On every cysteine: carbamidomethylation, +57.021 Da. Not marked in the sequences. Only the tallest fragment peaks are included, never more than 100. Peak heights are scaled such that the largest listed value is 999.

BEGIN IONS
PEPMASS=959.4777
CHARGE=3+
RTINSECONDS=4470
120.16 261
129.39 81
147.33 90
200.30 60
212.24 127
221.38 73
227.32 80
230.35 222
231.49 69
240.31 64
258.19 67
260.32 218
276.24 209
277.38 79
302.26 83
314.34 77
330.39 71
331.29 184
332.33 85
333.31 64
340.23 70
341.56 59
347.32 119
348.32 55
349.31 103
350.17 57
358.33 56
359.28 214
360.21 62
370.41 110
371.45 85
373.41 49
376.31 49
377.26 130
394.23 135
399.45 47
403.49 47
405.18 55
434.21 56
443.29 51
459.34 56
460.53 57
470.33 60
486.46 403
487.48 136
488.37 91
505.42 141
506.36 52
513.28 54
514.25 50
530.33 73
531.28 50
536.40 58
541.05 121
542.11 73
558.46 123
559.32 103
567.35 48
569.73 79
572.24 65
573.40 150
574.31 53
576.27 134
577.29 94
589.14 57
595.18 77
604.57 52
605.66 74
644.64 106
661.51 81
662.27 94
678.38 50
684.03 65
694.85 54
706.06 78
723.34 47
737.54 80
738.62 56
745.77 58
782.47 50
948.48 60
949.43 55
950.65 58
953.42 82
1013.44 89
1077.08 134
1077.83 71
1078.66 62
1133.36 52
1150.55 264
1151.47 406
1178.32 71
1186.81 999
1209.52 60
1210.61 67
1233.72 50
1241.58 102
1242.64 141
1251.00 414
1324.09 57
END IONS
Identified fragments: 147.33 y_1; 260.32 y_2; 486.46 y_4; 573.40 y_5; 644.64 y_6; 662.27 y_12++; 1077.08 y_19++; 1150.55 y_20++; 230.35 b_3; 377.26 b_4; 505.42 b_5; 576.27 b_6; 723.34 b_7; 212.24 b_3-H2O; 359.28 b_4-H2O; 558.46 b_6-H2O; 349.31 a_4; 129.39 b_2 or y_1-H2O; 953.42 parent-H2O+++; 120.16 Imm-F; 360.21 b_4-H2O iso1; 487.48 y_4 iso1; 506.36 b_5 iso1; 574.31 y_5 iso1
Interpretation: AGTFQAFEQFGQQLLAHGHYASPEIK as its M+1 isotope, 85%
Protein match: Spectrin alpha chain, non-erythrocytic 1 (Sptan1, P16546) | Residues: 1392-1417 | Stretches of unproven order: A1-T3, E8-L14, L15-Y20, P23-E24

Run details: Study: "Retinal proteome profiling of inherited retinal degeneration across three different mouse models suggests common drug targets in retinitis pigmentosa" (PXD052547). Sample source (organism): Mus musculus. Sample details: material: retina; genotype: RhoP23H/WT heterozygous; health: retinitis pigmentosa model (autosomal dominant). Digested with trypsin. Fragmentation was carried out by HCD, with Orbitrap Fusion Lumos as the instrument. Low-resolution MS/MS; allow 0.5 m/z on fragment masses.